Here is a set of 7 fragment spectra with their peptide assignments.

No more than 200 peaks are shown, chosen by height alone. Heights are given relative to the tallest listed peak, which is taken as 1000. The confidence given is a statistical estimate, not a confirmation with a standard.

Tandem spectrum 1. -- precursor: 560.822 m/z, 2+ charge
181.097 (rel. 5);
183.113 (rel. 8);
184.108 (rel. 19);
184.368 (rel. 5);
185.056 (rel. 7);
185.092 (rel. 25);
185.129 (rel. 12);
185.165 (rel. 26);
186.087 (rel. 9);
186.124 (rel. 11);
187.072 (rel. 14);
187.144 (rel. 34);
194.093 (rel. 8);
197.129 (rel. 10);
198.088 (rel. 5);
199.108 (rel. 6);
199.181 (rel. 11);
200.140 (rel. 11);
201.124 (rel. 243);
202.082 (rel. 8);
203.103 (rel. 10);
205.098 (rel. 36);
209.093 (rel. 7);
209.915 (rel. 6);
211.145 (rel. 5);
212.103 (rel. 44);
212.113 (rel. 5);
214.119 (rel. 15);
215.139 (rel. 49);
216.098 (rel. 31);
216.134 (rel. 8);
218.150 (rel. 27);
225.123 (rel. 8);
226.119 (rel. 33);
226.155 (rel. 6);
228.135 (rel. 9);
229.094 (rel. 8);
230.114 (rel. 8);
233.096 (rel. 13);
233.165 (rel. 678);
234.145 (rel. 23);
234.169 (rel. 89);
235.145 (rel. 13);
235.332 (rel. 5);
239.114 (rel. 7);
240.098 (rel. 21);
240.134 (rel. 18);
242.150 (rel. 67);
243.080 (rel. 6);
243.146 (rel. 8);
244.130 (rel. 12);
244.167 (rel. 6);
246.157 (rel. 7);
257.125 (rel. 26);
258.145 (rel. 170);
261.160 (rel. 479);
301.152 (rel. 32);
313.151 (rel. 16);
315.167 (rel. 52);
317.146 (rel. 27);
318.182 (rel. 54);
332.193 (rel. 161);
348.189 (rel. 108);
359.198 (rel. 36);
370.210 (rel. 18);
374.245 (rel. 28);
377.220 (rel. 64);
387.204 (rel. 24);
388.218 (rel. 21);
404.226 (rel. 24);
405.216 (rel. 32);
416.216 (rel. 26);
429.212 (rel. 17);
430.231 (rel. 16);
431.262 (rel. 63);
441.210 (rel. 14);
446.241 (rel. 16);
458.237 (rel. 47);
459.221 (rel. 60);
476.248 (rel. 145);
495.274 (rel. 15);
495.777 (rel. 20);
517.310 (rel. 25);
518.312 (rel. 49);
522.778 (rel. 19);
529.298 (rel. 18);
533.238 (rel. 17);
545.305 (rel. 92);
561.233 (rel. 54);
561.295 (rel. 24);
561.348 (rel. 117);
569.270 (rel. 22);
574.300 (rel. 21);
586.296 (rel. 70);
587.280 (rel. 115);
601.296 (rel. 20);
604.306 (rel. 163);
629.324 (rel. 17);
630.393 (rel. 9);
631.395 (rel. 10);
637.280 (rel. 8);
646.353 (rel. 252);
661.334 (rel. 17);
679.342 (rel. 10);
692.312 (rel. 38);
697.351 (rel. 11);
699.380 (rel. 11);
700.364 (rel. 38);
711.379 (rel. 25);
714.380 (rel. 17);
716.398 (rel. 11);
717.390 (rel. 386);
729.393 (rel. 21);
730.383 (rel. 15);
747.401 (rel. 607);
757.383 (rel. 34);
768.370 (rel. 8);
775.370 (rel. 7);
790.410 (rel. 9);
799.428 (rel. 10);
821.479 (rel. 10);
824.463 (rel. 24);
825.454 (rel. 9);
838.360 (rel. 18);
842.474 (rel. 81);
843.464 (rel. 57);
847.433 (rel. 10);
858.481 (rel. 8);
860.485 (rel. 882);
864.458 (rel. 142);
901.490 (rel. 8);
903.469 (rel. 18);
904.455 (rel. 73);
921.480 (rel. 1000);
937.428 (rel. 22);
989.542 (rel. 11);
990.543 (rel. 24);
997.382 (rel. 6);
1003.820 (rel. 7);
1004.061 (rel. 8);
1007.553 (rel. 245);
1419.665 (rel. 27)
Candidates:
#1 IFLTTNVNAK (99%)
Matched intensity: 51%
Source protein: Ribosome production factor 1 (RPF1, P38805)
Residues: 95-104
Protein's organism: Saccharomyces cerevisiae
Measured neutral mass: 1119.629 Da
Annotated peaks: 218.15 y2, 332.19 y3, 431.26 y4, 545.31 y5, 646.35 y6, 747.40 y7, 860.49 y8, 1007.55 y9, 261.16 b2, 374.25 b3, 200.14 y2-H2O, 201.12 y2-NH3, 315.17 y3-NH3, 629.32 y6-NH3, 729.39 y7-H2O, 842.47 y8-H2O, 843.46 y8-NH3, 989.54 y9-H2O, 495.27 y9-H2O 2+, 233.17 a2, 185.09 TT-H2O internal, 186.09 NA internal, 186.12 NV-CO internal, 187.14 LT-CO internal, 197.13 LT-H2O internal, 198.09 TN-H2O internal, 203.10 TT internal, 214.12 NV internal, 215.14 LT internal, 216.10 TN internal, 317.15 TTN internal, 416.22 TTNV internal, 429.21 TNVN internal, 430.23 LTTN internal, 234.17 a2 M+1

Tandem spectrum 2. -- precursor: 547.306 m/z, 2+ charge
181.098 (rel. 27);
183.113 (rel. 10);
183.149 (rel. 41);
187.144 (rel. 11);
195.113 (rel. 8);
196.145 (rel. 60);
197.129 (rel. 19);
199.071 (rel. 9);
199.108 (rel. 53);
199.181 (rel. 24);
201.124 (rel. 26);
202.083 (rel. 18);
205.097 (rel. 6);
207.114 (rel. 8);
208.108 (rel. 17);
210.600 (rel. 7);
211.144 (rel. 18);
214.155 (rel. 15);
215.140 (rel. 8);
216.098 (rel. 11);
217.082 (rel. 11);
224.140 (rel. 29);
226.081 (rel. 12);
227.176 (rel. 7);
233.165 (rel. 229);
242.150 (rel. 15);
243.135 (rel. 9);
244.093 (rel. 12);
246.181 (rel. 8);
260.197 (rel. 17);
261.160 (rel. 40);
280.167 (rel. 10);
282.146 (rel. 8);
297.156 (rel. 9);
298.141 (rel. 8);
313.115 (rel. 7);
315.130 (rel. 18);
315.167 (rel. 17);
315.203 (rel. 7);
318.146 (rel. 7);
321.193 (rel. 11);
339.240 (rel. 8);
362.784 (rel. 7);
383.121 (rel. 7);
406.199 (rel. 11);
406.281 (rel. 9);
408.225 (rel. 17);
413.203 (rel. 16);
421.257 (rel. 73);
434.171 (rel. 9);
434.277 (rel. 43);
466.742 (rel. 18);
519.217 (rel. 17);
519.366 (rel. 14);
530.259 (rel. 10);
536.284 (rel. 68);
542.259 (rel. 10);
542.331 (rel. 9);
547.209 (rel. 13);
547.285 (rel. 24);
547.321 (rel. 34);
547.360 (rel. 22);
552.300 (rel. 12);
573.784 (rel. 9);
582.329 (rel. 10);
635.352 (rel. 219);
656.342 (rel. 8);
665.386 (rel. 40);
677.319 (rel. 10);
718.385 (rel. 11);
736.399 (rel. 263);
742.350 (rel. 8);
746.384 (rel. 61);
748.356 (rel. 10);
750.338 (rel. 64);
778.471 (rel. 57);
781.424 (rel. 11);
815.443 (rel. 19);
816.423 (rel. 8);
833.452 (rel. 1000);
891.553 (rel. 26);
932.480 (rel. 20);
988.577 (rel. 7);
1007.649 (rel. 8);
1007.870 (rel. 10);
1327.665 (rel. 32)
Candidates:
#1 FLPTVDFVR (99%)
Matched intensity: 66%
Source protein: SAGA complex/NuA4 acetyltransferase complex subunit TRA1 (TRA1, P38811)
Residues: 3374-3382
Protein's organism: Saccharomyces cerevisiae
Measured neutral mass: 1092.597 Da
Annotated peaks: 421.26 y3, 536.28 y4, 635.35 y5, 736.40 y6, 833.45 y7, 261.16 b2, 718.39 y6-H2O, 815.44 y7-H2O, 816.42 y7-NH3, 408.23 y7-H2O 2+, 233.17 a2, 181.10 PT-H2O internal, 183.11 TV-H2O internal, 183.15 LP-CO internal, 199.11 PT internal, 201.12 TV internal, 211.14 LP internal, 413.20 PTVD internal

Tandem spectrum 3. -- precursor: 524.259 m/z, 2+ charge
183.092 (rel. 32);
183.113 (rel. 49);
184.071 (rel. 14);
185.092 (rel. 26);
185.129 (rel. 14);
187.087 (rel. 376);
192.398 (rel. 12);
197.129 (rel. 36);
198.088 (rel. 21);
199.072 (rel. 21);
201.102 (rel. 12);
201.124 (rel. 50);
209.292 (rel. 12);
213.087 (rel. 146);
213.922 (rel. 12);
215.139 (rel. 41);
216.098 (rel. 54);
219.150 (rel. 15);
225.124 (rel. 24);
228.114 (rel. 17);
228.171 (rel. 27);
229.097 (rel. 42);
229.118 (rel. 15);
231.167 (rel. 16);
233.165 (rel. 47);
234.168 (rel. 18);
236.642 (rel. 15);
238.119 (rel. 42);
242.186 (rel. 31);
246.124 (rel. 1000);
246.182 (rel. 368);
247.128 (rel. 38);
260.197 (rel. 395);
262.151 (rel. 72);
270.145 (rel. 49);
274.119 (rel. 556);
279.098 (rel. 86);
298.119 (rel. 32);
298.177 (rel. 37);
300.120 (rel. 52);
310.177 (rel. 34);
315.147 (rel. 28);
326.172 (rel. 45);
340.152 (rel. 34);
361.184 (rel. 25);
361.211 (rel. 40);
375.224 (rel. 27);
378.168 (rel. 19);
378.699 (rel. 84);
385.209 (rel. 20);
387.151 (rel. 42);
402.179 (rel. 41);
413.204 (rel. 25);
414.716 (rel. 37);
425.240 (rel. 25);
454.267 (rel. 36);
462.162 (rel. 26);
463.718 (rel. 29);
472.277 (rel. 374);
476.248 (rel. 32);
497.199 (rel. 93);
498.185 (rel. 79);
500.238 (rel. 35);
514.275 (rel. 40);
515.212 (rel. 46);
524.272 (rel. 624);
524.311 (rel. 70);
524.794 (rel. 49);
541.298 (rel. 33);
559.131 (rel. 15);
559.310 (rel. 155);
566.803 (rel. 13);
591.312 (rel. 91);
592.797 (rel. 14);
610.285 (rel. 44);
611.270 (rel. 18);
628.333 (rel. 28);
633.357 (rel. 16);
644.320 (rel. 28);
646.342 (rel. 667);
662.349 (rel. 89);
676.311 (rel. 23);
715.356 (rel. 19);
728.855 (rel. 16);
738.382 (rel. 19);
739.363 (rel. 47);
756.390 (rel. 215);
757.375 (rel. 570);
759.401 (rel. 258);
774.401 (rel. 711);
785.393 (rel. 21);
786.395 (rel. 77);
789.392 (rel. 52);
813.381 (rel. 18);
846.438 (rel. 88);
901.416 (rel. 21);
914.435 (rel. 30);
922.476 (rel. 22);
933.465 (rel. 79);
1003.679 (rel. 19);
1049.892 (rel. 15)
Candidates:
#1 SWQSSPDIK (99%)
Matched intensity: 58%
Source protein: General negative regulator of transcription subunit 3 (NOT3, P06102)
Residues: 64-72
Protein's organism: Saccharomyces cerevisiae
Measured neutral mass: 1046.503 Da
Annotated peaks: 260.20 y2, 375.22 y3, 472.28 y4, 236.64 y4 2+, 559.31 y5, 646.34 y6, 774.40 y7, 274.12 b2, 402.18 b3, 242.19 y2-H2O, 454.27 y4-H2O, 541.30 y5-H2O, 628.33 y6-H2O, 756.39 y7-H2O, 757.38 y7-NH3, 378.70 y7-H2O 2+, 246.12 a2, 185.09 SP internal, 198.09 QS-H2O internal, 201.12 DI-CO internal, 213.09 PD internal, 216.10 QS internal, 229.12 DI internal, 300.12 SPD internal, 315.15 WQ internal, 326.17 PDI internal, 387.15 SSPD internal, 413.20 SPDI internal, 247.13 a2 M+1

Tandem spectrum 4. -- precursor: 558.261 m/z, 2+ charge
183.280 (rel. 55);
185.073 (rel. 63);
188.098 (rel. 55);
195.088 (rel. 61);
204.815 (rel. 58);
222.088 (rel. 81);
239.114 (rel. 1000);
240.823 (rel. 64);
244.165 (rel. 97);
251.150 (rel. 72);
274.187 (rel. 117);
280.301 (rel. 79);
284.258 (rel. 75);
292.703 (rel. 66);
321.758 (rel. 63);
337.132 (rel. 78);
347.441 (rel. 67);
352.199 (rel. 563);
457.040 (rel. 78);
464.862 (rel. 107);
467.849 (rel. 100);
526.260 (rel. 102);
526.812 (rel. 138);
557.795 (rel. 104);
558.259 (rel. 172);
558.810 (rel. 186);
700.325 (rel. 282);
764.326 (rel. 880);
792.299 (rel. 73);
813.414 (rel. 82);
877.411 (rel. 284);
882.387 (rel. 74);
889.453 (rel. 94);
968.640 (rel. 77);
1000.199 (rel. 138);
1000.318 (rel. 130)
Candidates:
#1 THIPNGM[Oxidation]DSK (90%)
Matched intensity: 60%
Source protein: Sorting nexin-3 (SNX3, Q08826)
Residues: 45-54
Protein's organism: Saccharomyces cerevisiae
Measured neutral mass: 1114.507 Da
Annotated peaks: 764.33 y7, 877.41 y8, 239.11 b2, 352.20 b3, 882.39 b8, 700.33 y7-CH4SO, 813.41 y8-CH4SO, 526.26 precursor-CH4SO 2+, 558.26 precursor 2+, 251.15 HI internal

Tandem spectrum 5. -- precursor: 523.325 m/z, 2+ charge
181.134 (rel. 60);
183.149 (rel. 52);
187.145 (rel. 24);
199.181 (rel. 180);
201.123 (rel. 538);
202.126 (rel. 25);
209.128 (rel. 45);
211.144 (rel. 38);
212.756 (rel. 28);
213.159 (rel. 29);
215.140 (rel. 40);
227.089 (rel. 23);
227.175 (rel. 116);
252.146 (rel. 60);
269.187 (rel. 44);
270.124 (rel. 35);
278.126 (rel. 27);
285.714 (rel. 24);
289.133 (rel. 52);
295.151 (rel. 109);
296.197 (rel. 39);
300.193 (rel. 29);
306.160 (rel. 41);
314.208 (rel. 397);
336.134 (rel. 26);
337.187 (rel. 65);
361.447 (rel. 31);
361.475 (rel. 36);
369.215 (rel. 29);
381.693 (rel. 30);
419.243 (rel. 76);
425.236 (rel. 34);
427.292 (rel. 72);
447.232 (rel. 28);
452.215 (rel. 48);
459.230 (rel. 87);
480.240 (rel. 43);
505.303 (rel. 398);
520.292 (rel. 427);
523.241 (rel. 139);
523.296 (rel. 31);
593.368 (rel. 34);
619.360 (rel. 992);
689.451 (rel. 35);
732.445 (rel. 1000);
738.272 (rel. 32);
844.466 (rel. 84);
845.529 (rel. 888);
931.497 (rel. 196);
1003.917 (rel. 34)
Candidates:
#1 SLLLVTLMR (99%)
Matched intensity: 71%
Source protein: Protein DOP1 (DOP1, Q03921)
Residues: 880-888
Protein's organism: Saccharomyces cerevisiae
Measured neutral mass: 1044.635 Da
Annotated peaks: 306.16 y2, 419.24 y3, 520.29 y4, 619.36 y5, 732.45 y6, 845.53 y7, 201.12 b2, 314.21 b3, 427.29 b4, 289.13 y2-NH3, 296.20 b3-H2O, 187.15 TL-CO internal, 199.18 LL-CO internal, 213.16 LV internal, 215.14 TL internal, 227.18 LL internal, 202.13 b2 M+1

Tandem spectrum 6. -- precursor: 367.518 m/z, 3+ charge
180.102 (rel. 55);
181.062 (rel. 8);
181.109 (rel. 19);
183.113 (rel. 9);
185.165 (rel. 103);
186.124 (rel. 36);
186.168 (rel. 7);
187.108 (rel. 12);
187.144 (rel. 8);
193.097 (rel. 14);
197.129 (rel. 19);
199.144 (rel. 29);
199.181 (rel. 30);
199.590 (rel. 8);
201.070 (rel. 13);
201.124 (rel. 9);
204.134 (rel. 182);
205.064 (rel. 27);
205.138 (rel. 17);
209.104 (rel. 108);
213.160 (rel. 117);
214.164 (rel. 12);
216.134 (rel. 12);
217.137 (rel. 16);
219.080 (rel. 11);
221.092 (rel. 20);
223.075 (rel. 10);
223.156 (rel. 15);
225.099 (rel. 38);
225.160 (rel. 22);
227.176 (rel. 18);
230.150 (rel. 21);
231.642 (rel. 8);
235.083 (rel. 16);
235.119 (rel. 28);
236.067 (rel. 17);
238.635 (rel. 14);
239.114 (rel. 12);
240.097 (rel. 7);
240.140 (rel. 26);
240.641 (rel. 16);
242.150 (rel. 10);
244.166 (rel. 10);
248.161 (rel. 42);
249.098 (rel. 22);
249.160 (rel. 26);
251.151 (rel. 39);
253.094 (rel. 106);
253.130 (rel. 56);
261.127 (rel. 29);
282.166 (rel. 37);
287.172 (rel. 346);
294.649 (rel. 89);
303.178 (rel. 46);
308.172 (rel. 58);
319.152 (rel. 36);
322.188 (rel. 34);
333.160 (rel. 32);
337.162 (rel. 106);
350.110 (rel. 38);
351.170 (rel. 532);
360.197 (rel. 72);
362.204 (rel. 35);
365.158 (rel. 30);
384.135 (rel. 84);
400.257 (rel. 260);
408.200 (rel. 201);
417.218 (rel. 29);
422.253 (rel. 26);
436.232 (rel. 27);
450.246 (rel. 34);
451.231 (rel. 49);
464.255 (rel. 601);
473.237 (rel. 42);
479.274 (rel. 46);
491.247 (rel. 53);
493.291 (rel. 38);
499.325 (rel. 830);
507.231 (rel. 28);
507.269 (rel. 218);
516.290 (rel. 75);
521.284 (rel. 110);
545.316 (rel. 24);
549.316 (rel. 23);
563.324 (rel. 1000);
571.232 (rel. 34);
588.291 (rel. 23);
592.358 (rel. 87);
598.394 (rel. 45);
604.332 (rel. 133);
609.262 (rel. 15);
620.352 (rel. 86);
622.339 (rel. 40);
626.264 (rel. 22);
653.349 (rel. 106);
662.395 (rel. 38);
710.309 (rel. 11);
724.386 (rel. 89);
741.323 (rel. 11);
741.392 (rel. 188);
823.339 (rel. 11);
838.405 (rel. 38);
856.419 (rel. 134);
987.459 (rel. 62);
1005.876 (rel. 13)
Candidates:
#1 LMDHLENTK (90%)
Matched intensity: 10%
Source protein: ATP-dependent rRNA helicase RRP3 (RRP3, P38712)
Residues: 210-218
Protein's organism: Saccharomyces cerevisiae
Measured neutral mass: 1099.532 Da
Annotated peaks: 248.16 y2, 362.20 y3, 491.25 y4, 604.33 y5, 741.39 y6, 856.42 y7, 987.46 y8, 230.15 y2-H2O, 473.24 y4-H2O, 838.41 y7-H2O, 217.14 a2

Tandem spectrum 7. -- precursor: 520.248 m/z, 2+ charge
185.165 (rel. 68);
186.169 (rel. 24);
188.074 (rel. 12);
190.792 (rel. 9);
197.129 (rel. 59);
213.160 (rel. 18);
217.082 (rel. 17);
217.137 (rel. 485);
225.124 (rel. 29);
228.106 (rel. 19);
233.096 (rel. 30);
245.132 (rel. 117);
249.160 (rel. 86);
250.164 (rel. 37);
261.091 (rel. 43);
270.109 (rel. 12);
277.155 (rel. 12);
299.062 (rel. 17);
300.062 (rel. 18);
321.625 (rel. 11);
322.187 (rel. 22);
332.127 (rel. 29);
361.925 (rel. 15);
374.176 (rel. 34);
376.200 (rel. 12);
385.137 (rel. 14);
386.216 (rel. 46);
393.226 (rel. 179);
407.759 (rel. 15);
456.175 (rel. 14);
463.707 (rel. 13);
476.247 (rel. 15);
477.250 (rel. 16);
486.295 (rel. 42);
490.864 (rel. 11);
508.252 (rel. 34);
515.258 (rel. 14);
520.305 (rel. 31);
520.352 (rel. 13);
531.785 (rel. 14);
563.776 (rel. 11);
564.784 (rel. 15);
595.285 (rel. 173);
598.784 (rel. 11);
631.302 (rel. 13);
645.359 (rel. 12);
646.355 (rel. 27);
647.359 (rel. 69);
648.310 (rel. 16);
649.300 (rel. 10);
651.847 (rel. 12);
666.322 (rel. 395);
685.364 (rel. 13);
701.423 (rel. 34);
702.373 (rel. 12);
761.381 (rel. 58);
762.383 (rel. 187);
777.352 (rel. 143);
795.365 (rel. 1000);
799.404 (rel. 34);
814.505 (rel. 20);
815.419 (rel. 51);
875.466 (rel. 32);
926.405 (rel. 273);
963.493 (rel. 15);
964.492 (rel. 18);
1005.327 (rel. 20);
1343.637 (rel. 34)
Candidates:
#1 LMEASDAFR (99%)
Matched intensity: 68%
Source protein: DNA-directed RNA polymerase II subunit RPB2 (RPB2, P08518)
Residues: 1151-1159
Protein's organism: Saccharomyces cerevisiae
Measured neutral mass: 1038.481 Da
Annotated peaks: 322.19 y2, 393.23 y3, 508.25 y4, 595.29 y5, 666.32 y6, 795.37 y7, 926.41 y8, 463.71 y8 2+, 245.13 b2, 374.18 b3, 376.20 y3-NH3, 648.31 y6-H2O, 649.30 y6-NH3, 777.35 y7-H2O, 217.14 a2, 233.10 ME-CO internal, 261.09 ME internal, 332.13 MEA internal

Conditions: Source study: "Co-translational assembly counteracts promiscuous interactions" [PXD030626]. The material is from Saccharomyces cerevisiae. Conditions of this sample: material: affinity pull-down eluate. Proteins were subjected to digestion with trypsin. The peptides were measured on Orbitrap Fusion Lumos. Fragment m/z values are singly charged equivalents where a charge could be assigned, and as recorded otherwise.